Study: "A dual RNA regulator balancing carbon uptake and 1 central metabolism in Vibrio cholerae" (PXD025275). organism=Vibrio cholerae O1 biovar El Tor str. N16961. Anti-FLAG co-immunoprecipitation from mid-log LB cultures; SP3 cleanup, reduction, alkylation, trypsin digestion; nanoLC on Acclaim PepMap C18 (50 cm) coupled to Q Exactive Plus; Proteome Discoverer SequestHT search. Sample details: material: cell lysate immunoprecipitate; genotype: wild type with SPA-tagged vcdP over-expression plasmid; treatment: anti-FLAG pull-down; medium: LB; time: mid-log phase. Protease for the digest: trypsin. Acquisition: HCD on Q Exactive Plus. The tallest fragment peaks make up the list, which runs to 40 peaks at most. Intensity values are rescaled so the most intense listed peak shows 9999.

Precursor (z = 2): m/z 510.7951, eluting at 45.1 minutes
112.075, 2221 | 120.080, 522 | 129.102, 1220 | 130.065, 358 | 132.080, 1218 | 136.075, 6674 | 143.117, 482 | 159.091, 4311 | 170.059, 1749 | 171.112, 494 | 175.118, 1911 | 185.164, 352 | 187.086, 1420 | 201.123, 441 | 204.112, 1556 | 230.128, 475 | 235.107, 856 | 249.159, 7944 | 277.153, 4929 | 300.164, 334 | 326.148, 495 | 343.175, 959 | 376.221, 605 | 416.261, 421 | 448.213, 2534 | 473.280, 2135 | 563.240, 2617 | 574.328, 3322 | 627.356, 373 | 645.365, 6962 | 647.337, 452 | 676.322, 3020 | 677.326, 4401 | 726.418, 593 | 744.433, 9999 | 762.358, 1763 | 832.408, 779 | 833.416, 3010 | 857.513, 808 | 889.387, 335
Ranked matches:
#1 YLVATGVAAR (0.99)
Elemental formula: C46H77N13O13; Intensity explained: 56%; Cleavages seen: 7 of 9; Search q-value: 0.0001; Source protein: ATP-dependent RNA helicase RhlE (VC_1407, Q9KS53); Residues: 296-305; Taxon: Vibrio cholerae
Peaks accounted for: imm(Y) (136.075) | internal VA-CO (143.117) | internal VA (171.112) | y1+ (175.118) | a2+ (249.159) | b2+ (277.153) | y3-NH3+ (300.164) | b3+ (376.221) | y4+ (416.261) | y5+ (473.280) | y6+ (574.328) | y7-H2O+ (627.356) | y7+ (645.365) | y8-H2O+ (726.418) | y8+ (744.433) | y9+ (857.513)